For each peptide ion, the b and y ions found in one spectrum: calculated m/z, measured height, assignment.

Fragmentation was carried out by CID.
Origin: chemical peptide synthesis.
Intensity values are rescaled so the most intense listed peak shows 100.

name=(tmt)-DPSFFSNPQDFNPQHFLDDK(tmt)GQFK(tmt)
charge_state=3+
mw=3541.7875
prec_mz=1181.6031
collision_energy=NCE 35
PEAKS
peak 345.197 I=9 b1
peak 376.276 I=22 y1
peak 442.250 I=3 b2
peak 523.344 I=6 y2
peak 529.282 I=6 b3
peak 533.345 I=22 y5 2+
peak 590.858 I=19 y6 2+
peak 648.372 I=7 y7 2+
peak 651.403 I=4 y3
peak 676.350 I=13 b4
peak 704.914 I=4 y8 2+
peak 708.424 I=16 y4
peak 778.448 I=10 y9 2+
peak 823.419 I=20 b5
peak 846.977 I=26 y10 2+
peak 910.451 I=17 b6
peak 911.007 I=12 y11 2+
peak 959.533 I=54 y12 2+
peak 994.460 I=25 b15 2+
peak 1016.554 I=30 y13 2+
peak 1024.494 I=32 b7
peak 1065.682 I=45 y5
peak 1067.995 I=22 b16 2+
peak 1090.089 I=88 y14 2+
peak 1121.547 I=22 b8
peak 1124.537 I=28 b17 2+
peak 1147.602 I=29 y15 2+
peak 1180.709 I=1 y6
peak 1182.050 I=4 b18 2+
peak 1211.631 I=30 y16 2+
peak 1239.564 I=28 b19 2+
peak 1249.605 I=9 b9
peak 1260.158 I=46 y17 2+
peak 1295.736 I=14 y7
peak 1317.179 I=12 y18 2+
peak 1360.695 I=16 y19 2+
peak 1364.632 I=57 b10
peak 1408.820 I=10 y8
peak 1418.193 I=16 b20 2+
peak 1434.229 I=14 y20 2+
peak 1446.703 I=9 b21 2+
peak 1507.764 I=12 y21 2+
peak 1510.733 I=6 b22 2+
peak 1511.700 I=12 b11
peak 1551.280 I=3 y22 2+
peak 1555.888 I=19 y9
peak 1584.267 I=6 b23 2+
peak 1599.806 I=100 y23 2+
peak 1625.743 I=29 b12
peak 1692.947 I=16 y10
peak 1722.796 I=3 b13
peak 1850.855 I=4 b14
peak 1918.059 I=6 y12
peak 1987.914 I=20 b15

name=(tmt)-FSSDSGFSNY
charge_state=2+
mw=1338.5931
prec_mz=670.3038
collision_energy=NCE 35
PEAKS
peak 296.124 I=16 y2
peak 377.239 I=7 b1
peak 383.156 I=32 y3
peak 464.271 I=7 b2
peak 530.225 I=8 y4
peak 551.303 I=8 b3
peak 587.246 I=13 y5
peak 666.330 I=3 b4
peak 753.362 I=16 b5
peak 789.305 I=3 y7
peak 810.383 I=36 b6
peak 876.337 I=3 y8
peak 957.452 I=100 b7
peak 963.369 I=1 y9
peak 1044.484 I=45 b8
peak 1158.526 I=16 b9

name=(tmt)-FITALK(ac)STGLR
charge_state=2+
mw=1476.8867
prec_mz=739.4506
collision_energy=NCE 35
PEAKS
peak 288.203 I=1 y2
peak 345.224 I=5 y3
peak 377.239 I=70 b1
peak 446.272 I=7 y4
peak 473.302 I=7 b6 2+
peak 490.323 I=41 b2
peak 516.818 I=6 b7 2+
peak 533.304 I=19 y5
peak 591.370 I=29 b3
peak 595.853 I=1 b9 2+
peak 652.395 I=2 b10 2+
peak 662.407 I=38 b4
peak 703.410 I=24 y6
peak 775.492 I=43 b5
peak 816.494 I=29 y7
peak 887.531 I=40 y8
peak 945.597 I=50 b6
peak 988.579 I=100 y9
peak 1032.629 I=16 b7
peak 1101.663 I=78 y10
peak 1133.677 I=4 b8
peak 1190.698 I=10 b9
peak 1303.782 I=14 b10

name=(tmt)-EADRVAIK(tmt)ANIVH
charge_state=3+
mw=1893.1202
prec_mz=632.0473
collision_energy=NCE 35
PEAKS
peak 255.145 I=2 y2
peak 351.193 I=1 b4 2+
peak 359.213 I=1 b1
peak 545.277 I=9 b3
peak 547.848 I=28 y8 2+
peak 553.309 I=2 y5
peak 597.382 I=2 y9 2+
peak 671.416 I=3 b8 2+
peak 675.433 I=15 y10 2+
peak 706.935 I=3 b9 2+
peak 732.946 I=1 y11 2+
peak 763.956 I=36 b10 2+
peak 768.465 I=5 y12 2+
peak 800.446 I=2 b5
peak 820.498 I=55 b11 2+
peak 870.033 I=100 b12 2+
peak 871.484 I=25 b6

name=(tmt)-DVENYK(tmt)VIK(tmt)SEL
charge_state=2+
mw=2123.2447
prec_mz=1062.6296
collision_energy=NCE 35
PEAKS
peak 345.197 I=12 b1
peak 444.266 I=2 b2
peak 459.297 I=1 y6 2+
peak 573.308 I=9 b3
peak 604.340 I=3 b6 2+
peak 637.926 I=4 y7 2+
peak 653.874 I=3 b7 2+
peak 687.351 I=11 b4
peak 705.434 I=24 y4
peak 710.416 I=7 b8 2+
peak 719.458 I=6 y8 2+
peak 776.479 I=30 y9 2+
peak 818.518 I=22 y5
peak 841.000 I=9 y10 2+
peak 850.414 I=5 b5
peak 889.045 I=72 b9 2+
peak 890.535 I=100 y11 2+
peak 917.587 I=14 y6
peak 932.561 I=24 b10 2+
peak 997.082 I=66 b11 2+
peak 1207.672 I=11 b6
peak 1274.845 I=12 y7
peak 1306.741 I=22 b7
peak 1419.825 I=19 b8
peak 1437.908 I=11 y8
peak 1551.951 I=8 y9
peak 1680.994 I=7 y10
peak 1780.062 I=9 y11

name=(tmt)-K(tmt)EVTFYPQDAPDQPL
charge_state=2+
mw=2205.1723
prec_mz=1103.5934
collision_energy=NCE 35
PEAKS
peak 569.293 I=12 y5
peak 587.428 I=2 b1
peak 640.330 I=13 y6
peak 716.471 I=4 b2
peak 726.419 I=4 b8 2+
peak 783.932 I=54 b9 2+
peak 815.539 I=7 b3
peak 819.451 I=40 b10 2+
peak 867.977 I=1 b11 2+
peak 916.587 I=11 b4
peak 925.490 I=65 b12 2+
peak 980.468 I=32 y9
peak 989.520 I=100 b13 2+
peak 1038.046 I=5 b14 2+
peak 1063.655 I=19 b5
peak 1143.532 I=7 y10
peak 1226.719 I=67 b6
peak 1290.600 I=1 y11
peak 1451.830 I=6 b8
peak 1566.857 I=35 b9
peak 1637.894 I=36 b10
peak 1849.974 I=4 b12
peak 1978.032 I=2 b13

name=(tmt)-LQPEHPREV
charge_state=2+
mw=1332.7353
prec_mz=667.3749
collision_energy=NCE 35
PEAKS
peak 343.254 I=44 b1
peak 383.696 I=3 y6 2+
peak 403.230 I=5 y3
peak 417.737 I=5 b5 2+
peak 466.264 I=4 b6 2+
peak 471.313 I=75 b2
peak 496.251 I=3 y8 2+
peak 500.283 I=48 y4
peak 544.314 I=47 b7 2+
peak 568.366 I=5 b3
peak 608.835 I=55 b8 2+
peak 637.342 I=100 y5
peak 697.408 I=86 b4
peak 766.384 I=3 y6
peak 834.467 I=55 b5
peak 863.437 I=88 y7
peak 931.520 I=1 b6
peak 991.496 I=30 y8

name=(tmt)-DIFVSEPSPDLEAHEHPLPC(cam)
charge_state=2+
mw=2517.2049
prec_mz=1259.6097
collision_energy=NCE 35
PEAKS
peak 458.281 I=16 b2
peak 486.238 I=4 y4
peak 605.350 I=46 b3
peak 623.297 I=7 y5
peak 704.418 I=43 b4
peak 752.340 I=3 y6
peak 791.450 I=24 b5
peak 799.867 I=2 y14 2+
peak 864.388 I=1 y15 2+
peak 883.944 I=11 b14 2+
peak 889.398 I=7 y7
peak 907.904 I=1 y16 2+
peak 920.493 I=89 b6
peak 948.465 I=48 b15 2+
peak 957.439 I=2 y17 2+
peak 960.436 I=16 y8
peak 1017.545 I=85 b7
peak 1030.973 I=5 y18 2+
peak 1065.521 I=24 b17 2+
peak 1087.515 I=11 y19 2+
peak 1089.478 I=7 y9
peak 1104.578 I=18 b8
peak 1122.063 I=100 b18 2+
peak 1170.589 I=13 b19 2+
peak 1201.630 I=4 b9
peak 1202.562 I=37 y10
peak 1316.657 I=33 b10
peak 1317.589 I=18 y11
peak 1414.642 I=16 y12
peak 1429.741 I=7 b11
peak 1501.674 I=5 y13
peak 1558.784 I=17 b12
peak 1598.727 I=87 y14
peak 1629.821 I=13 b13
peak 1727.769 I=5 y15
peak 1766.880 I=11 b14
peak 1814.801 I=27 y16
peak 1895.922 I=20 b15
peak 1913.870 I=9 y17

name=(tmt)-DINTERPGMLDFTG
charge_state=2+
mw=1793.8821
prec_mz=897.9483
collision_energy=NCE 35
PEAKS
peak 345.197 I=7 b1
peak 458.281 I=3 b2
peak 556.799 I=3 b8 2+
peak 572.324 I=4 b3
peak 612.290 I=2 y11 2+
peak 622.319 I=3 b9 2+
peak 669.311 I=2 y12 2+
peak 673.372 I=3 b4
peak 678.861 I=6 b10 2+
peak 683.307 I=1 y6
peak 725.853 I=2 y13 2+
peak 736.374 I=100 b11 2+
peak 740.328 I=2 y7
peak 802.414 I=13 b5
peak 809.908 I=6 b12 2+
peak 837.381 I=9 y8
peak 860.432 I=34 b13 2+
peak 958.516 I=6 b6
peak 993.482 I=7 y9
peak 1122.525 I=2 y10
peak 1223.573 I=2 y11
peak 1243.630 I=1 b9
peak 1337.615 I=4 y12
peak 1356.714 I=1 b10
peak 1450.699 I=6 y13
peak 1471.741 I=1 b11